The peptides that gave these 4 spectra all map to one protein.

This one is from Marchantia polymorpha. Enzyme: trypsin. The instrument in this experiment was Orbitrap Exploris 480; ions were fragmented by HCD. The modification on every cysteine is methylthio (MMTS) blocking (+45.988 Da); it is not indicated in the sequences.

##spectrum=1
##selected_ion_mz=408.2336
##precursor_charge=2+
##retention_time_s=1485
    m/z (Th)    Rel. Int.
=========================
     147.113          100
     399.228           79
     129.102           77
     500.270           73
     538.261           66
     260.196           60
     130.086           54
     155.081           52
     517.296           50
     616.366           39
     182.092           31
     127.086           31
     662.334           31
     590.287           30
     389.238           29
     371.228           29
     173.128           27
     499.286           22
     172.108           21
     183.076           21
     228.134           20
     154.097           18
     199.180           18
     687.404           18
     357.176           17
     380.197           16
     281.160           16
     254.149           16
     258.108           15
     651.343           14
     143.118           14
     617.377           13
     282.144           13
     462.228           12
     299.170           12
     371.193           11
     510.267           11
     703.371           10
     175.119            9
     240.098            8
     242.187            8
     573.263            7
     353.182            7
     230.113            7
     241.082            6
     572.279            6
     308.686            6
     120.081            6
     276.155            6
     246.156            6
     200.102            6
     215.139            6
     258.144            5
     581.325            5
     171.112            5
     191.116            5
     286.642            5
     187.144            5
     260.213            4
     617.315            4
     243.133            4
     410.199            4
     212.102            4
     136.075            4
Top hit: QAVQELK
Posterior probability: 0.99
Ion assignments:
| m/z | ion |
|---|---|
| 129.102 | y1-H2O |
| 130.086 | y1-NH3 |
| 143.118 | internal AV-CO |
| 147.113 | y1 |
| 171.112 | internal AV |
| 172.108 | a2 |
| 182.092 | b2-H2O |
| 183.076 | b2-NH3 |
| 200.102 | b2 |
| 215.139 | internal EL-CO |
| 228.134 | internal VQ |
| 230.113 | internal QE-CO |
| 240.098 | internal QE-H2O |
| 242.187 | y2-H2O |
| 243.133 | internal EL |
| 258.108 | internal QE |
| 260.196 | y2 |
| 281.160 | b3-H2O |
| 282.144 | b3-NH3 |
| 299.170 | b3 |
| 308.686 | y5++ |
| 353.182 | internal QEL-H2O |
| 357.176 | internal VQE |
| 371.193 | internal QEL |
| 371.228 | y3-H2O |
| 389.238 | y3 |
| 399.228 | p-H2O++ |
| 410.199 | b4-NH3 |
| 499.286 | y4-H2O |
| 500.270 | y4-NH3 |
| 517.296 | y4 |
| 538.261 | b5-H2O |
| 616.366 | y5 |
| 651.343 | b6-H2O |
| 687.404 | y6 |

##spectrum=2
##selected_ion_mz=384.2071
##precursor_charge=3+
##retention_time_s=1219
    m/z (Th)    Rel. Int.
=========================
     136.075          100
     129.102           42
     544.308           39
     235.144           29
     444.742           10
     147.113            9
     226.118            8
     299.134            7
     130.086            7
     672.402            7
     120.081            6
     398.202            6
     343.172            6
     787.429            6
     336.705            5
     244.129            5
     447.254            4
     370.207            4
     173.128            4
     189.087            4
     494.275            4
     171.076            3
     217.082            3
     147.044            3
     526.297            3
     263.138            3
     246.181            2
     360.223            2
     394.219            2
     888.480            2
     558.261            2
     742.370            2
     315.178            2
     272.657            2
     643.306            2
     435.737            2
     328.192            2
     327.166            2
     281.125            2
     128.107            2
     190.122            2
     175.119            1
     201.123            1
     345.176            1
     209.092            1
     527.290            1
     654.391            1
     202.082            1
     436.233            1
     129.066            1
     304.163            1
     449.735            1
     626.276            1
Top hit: YVTDKPSNVK
Posterior probability: 0.99
Ion assignments:
| m/z | ion |
|---|---|
| 129.102 | y1-H2O |
| 130.086 | y1-NH3 |
| 136.075 | Imm-Y |
| 147.113 | y1 |
| 173.128 | internal VT-CO |
| 189.087 | internal TD-CO |
| 201.123 | internal VT |
| 202.082 | internal SN |
| 217.082 | internal TD |
| 235.144 | a2 |
| 244.129 | internal DK |
| 246.181 | y2 |
| 263.138 | b2 |
| 272.657 | y5++ |
| 281.125 | internal PSN-H2O |
| 299.134 | internal PSN |
| 327.166 | internal TDK-H2O |
| 328.192 | y6-NH3++ |
| 336.705 | y6++ |
| 345.176 | internal TDK |
| 360.223 | y3 |
| 394.219 | y7++ |
| 398.202 | internal PSNV |
| 435.737 | y8-H2O++ |
| 436.233 | y8-NH3++ |
| 444.742 | y8++ |
| 447.254 | y4 |
| 494.275 | y9++ |
| 526.297 | y5-H2O |
| 544.308 | y5 |
| 654.391 | y6-H2O |
| 672.402 | y6 |
| 787.429 | y7 |
| 888.480 | y8 |

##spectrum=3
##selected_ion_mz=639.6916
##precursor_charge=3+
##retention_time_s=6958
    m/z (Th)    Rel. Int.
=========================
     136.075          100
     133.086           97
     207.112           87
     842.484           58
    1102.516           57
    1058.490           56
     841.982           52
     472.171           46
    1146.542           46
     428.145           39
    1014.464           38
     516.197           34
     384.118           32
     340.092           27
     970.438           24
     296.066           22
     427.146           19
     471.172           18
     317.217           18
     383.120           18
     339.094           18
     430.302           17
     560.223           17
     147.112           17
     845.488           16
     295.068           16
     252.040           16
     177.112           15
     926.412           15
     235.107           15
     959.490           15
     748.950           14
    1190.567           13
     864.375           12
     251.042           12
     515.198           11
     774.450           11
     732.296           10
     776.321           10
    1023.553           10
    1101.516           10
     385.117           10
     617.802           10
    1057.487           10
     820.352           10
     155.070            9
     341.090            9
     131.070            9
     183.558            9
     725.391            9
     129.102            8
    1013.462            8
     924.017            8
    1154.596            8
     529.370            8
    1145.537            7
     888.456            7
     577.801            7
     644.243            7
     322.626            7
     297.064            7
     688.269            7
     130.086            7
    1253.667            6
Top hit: AYGETRPIAIANMVLGLK
Posterior probability: 0.99
Ion assignments:
| m/z | ion |
|---|---|
| 129.102 | y1-H2O |
| 130.086 | y1-NH3 |
| 136.075 | Imm-Y |
| 147.112 | y1 |
| 207.112 | a2 |
| 235.107 | b2 |
| 317.217 | y3 |
| 430.302 | y4 |
| 529.370 | y5 |
| 748.950 | y14++ |
| 774.450 | y7 |
| 841.982 | y16++ |
| 842.484 | y16++ isotope |
| 845.488 | y8 |
| 888.456 | b8 |
| 959.490 | b9 |

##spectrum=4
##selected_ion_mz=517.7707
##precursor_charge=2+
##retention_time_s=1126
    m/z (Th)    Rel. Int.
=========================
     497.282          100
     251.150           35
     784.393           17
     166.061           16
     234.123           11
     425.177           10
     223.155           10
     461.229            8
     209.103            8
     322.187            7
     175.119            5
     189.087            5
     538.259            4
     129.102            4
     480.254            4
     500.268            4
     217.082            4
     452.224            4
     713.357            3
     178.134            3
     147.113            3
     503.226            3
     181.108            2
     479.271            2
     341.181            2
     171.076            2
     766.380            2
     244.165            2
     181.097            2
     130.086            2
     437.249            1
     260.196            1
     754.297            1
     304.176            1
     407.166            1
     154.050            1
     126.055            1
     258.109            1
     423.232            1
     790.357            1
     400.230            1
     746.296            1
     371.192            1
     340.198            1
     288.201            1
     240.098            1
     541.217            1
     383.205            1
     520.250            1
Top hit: LHATDPPQR
Posterior probability: 0.99
Ion assignments:
| m/z | ion |
|---|---|
| 175.119 | y1 |
| 181.108 | internal HA-CO |
| 189.087 | internal TD-CO |
| 209.103 | internal HA |
| 217.082 | internal TD |
| 223.155 | a2 |
| 251.150 | b2 |
| 304.176 | b3-H2O |
| 322.187 | b3 |
| 383.205 | y3-NH3 |
| 400.230 | y3 |
| 423.232 | b4 |
| 425.177 | internal HATD |
| 452.224 | y8-H2O++ |
| 461.229 | y8++ |
| 479.271 | y4-H2O |
| 480.254 | y4-NH3 |
| 497.282 | y4 |
| 520.250 | b5-H2O |
| 538.259 | b5 |
| 713.357 | y6 |
| 766.380 | y7-H2O |
| 784.393 | y7 |

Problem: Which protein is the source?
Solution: Uncharacterized protein (AXG93_399s1250, A0A176WL04).